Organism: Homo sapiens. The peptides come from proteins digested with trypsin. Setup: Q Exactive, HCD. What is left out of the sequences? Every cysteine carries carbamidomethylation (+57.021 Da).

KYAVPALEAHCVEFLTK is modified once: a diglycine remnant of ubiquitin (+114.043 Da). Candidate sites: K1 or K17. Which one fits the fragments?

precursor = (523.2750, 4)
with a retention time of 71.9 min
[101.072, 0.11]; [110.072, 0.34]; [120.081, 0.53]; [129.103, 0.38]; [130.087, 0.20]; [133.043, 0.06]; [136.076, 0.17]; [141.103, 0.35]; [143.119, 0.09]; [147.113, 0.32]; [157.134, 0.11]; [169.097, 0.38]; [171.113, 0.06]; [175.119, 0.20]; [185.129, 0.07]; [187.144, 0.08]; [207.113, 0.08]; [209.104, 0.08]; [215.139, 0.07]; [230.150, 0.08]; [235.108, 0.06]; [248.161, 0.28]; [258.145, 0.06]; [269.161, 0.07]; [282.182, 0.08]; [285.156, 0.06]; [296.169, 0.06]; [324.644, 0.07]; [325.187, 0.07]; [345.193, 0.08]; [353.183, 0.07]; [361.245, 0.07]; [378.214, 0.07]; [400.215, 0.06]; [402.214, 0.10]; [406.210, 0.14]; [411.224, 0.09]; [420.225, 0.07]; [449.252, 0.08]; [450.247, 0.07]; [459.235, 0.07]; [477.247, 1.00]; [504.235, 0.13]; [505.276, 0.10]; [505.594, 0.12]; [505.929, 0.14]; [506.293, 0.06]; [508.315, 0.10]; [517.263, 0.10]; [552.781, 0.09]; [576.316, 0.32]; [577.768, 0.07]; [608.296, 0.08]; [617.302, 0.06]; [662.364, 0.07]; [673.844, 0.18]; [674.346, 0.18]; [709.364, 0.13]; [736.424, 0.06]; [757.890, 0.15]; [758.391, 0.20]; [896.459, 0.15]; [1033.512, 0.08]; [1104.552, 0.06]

The location is K1: K[GG]YAVPALEAHCVEFLTK. On the basis of y1 at 147.113, b3 at 477.247 and b4 at 576.316, the site that fits is K1, not K17.

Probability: 0.99
Interpreted peaks:
imm. H	110.072
imm. F	120.081
y1-18	129.103
y1-17	130.087
imm. C(cam)	133.043
imm. Y	136.076
int PA-28	141.103
int AV-28	143.119
y1	147.113
int AL-28	157.134
int PA	169.097
int AV	171.113
int AL	185.129
int LT-28	187.144
int YA-28	207.113
int AH	209.104
int LT	215.139
y2-18	230.150
int YA	235.108
y2	248.161
int PAL	282.182
y3	361.245
a2	378.214
b2	406.210
int PALE	411.224
a3	449.252
b3-18	459.235
b3	477.247
y13^3	505.594
y13^3 isotope	505.929
y4	508.315
y8^2	517.263
y9^2	552.781
b4	576.316
y10-18^2	608.296
y10^2	617.302
y11^2	673.844
y11^2 isotope	674.346
y12^2	709.364
y6	736.424
y13^2	757.890
y13^2 isotope	758.391
y7	896.459
y8	1033.512
y9	1104.552